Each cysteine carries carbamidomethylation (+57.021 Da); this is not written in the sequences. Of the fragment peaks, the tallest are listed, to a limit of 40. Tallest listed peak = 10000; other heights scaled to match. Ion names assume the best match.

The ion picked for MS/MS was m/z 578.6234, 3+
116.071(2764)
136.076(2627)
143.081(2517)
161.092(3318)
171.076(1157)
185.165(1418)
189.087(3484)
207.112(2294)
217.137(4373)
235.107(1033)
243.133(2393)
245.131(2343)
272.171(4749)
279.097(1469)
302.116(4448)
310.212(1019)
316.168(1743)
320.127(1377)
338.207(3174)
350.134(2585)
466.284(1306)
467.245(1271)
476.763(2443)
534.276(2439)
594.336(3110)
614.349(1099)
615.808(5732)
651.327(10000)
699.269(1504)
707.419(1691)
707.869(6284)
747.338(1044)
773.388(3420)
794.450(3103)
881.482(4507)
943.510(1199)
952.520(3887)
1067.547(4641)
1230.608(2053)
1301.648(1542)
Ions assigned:
ion	m/z
y4	594.336
y5 +I	707.419
y6 +S	794.450
y7 +S	881.482
y8 +A	952.520
y8^2	476.763
y9 +D	1067.547
y9^2	534.276
y10 +Y	1230.608
y10^2	615.808
y11 +A	1301.648
y11^2	651.327
y12^2 +L	707.869
y13^2 +M	773.388
b2 +ST	189.087
b3 +M	320.127
b2-18	171.076
b3-18	302.116
a2	161.092
int AY-28	207.112
int ML-28	217.137
int AY	235.107
int ML	245.131
int YD	279.097
int MLA	316.168
int AYD	350.134
Imm-Y	136.076
Best candidate: STMLAYDASSIQYRK
Assignment confidence: very high
Modifications: none
Intensity explained: 77%
From protein: Gamma-aminobutyric acid receptor subunit beta-2 (GABRB2, P47870)
Residues: 429-443
Precursor neutral mass: 1732.848 Da

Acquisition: The sample was prepared from Homo sapiens. The proteins had been digested by trypsin. MS2 fragmentation method: HCD.